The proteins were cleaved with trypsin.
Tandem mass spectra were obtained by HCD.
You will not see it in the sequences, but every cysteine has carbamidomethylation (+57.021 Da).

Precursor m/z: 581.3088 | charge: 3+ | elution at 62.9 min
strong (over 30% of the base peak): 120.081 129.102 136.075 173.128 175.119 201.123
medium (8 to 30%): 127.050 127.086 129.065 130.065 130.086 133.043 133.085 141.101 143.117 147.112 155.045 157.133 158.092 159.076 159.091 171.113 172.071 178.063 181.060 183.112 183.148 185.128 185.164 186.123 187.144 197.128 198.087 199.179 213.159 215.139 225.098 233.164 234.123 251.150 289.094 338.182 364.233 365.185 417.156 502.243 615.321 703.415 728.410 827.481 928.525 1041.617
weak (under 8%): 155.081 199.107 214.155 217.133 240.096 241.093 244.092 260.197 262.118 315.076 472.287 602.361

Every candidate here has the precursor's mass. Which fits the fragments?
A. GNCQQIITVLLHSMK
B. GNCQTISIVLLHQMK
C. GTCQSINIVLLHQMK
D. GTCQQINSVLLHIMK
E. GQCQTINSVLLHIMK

GNCQQIITVLLHSMK, choice A.

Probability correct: 0.99
Labelled peaks:
129.102,y1-18
130.086,y1-17
133.043,imm. C(cam)
147.112,y1
155.045,b2-17
172.071,b2
315.076,b3-17
365.185,y3
502.243,y4
615.321,y5
728.410,y6
827.481,y7
928.525,y8
1041.617,y9